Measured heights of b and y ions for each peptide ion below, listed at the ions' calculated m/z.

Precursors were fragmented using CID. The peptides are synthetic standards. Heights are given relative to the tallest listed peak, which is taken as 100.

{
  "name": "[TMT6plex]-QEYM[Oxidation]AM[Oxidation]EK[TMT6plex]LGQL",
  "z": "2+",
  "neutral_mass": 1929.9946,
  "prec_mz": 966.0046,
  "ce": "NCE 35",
  "peaks": {"358.229": [14, "b1"],"487.271": [43, "b2"],"650.335": [29, "b3"],"751.375": [43, "b8 2+"],"787.524": [43, "y5"],"797.370": [14, "b4"],"807.917": [57, "b9 2+"],"836.428": [71, "b10 2+"],"868.407": [100, "b5"],"900.457": [100, "b11 2+"],"916.567": [14, "y6"],"1134.639": [14, "y8"],"1144.485": [14, "b7"]}
}

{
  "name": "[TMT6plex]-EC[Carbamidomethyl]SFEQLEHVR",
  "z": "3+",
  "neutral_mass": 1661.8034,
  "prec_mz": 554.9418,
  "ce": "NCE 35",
  "peaks": {"175.119": [8, "y1"],"206.127": [2, "y3 2+"],"274.187": [6, "y2"],"327.190": [3, "y5 2+"],"359.213": [2, "b1"],"391.219": [4, "y6 2+"],"411.246": [18, "y3"],"455.741": [3, "y7 2+"],"519.243": [7, "b2"],"540.289": [42, "y4"],"606.275": [24, "b3"],"653.373": [25, "y5"],"695.319": [10, "b9 2+"],"744.853": [29, "b10 2+"],"753.344": [100, "b4"],"781.432": [13, "y6"],"882.386": [11, "b5"],"910.474": [5, "y7"],"1010.445": [9, "b6"],"1252.572": [1, "b8"]}
}

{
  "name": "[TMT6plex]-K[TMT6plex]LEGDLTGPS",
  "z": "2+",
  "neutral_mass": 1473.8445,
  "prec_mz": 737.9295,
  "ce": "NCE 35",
  "peaks": {"260.124": [2, "y3"],"361.172": [2, "y4"],"474.256": [3, "y5"],"501.305": [100, "b5 2+"],"557.847": [25, "b6 2+"],"587.428": [5, "b1"],"608.371": [59, "b7 2+"],"636.882": [60, "b8 2+"],"646.304": [2, "y7"],"685.408": [14, "b9 2+"],"700.512": [3, "b2"],"829.555": [6, "b3"],"886.576": [1, "b4"],"888.431": [1, "y9"],"1001.603": [13, "b5"],"1114.687": [10, "b6"],"1215.735": [7, "b7"],"1272.756": [9, "b8"]}
}

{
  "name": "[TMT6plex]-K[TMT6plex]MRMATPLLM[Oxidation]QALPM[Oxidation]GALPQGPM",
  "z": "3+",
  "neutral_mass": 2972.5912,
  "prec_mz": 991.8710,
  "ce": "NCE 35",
  "peaks": {"529.244": [19, "y5"],"589.351": [1, "b6 2+"],"642.328": [3, "y6"],"694.420": [1, "b8 2+"],"750.962": [2, "b9 2+"],"824.479": [4, "b10 2+"],"874.570": [1, "b3"],"888.509": [3, "b11 2+"],"917.422": [4, "y9"],"924.027": [14, "b12 2+"],"980.569": [20, "b13 2+"],"1014.475": [11, "y10"],"1102.613": [4, "b15 2+"],"1127.559": [2, "y11"],"1131.124": [1, "b16 2+"],"1166.643": [16, "b17 2+"],"1177.695": [2, "b6"],"1223.185": [100, "b18 2+"],"1335.740": [10, "b20 2+"],"1364.251": [4, "b21 2+"]}
}

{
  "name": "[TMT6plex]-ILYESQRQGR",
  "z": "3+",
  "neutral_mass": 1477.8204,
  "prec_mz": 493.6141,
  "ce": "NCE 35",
  "peaks": {"175.119": [6, "y1"],"232.140": [4, "y2"],"258.654": [2, "y4 2+"],"322.683": [4, "y5 2+"],"343.254": [12, "b1"],"360.199": [10, "y3"],"366.199": [100, "y6 2+"],"430.720": [2, "y7 2+"],"456.338": [37, "b2"],"512.252": [5, "y8 2+"],"516.300": [2, "y4"],"560.322": [11, "b7 2+"],"568.794": [25, "y9 2+"],"619.402": [28, "b3"],"624.351": [7, "b8 2+"],"644.359": [4, "y5"],"652.862": [22, "b9 2+"],"731.391": [3, "y6"],"748.444": [41, "b4"],"835.476": [3, "b5"],"963.535": [2, "b6"]}
}

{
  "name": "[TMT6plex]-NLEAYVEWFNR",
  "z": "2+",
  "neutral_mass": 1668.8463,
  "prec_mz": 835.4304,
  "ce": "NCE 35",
  "peaks": {"289.162": [3, "y2"],"344.213": [32, "b1"],"376.180": [5, "y5 2+"],"436.230": [5, "y3"],"457.297": [23, "b2"],"542.764": [1, "y8 2+"],"586.340": [54, "b3"],"622.310": [86, "y4"],"657.377": [45, "b4"],"751.352": [18, "y5"],"820.440": [34, "b5"],"850.421": [15, "y6"],"919.509": [38, "b6"],"1013.484": [30, "y7"],"1048.551": [100, "b7"],"1084.521": [66, "y8"],"1213.564": [36, "y9"],"1234.631": [15, "b8"],"1326.648": [25, "y10"],"1381.699": [7, "b9"],"1495.742": [11, "b10"]}
}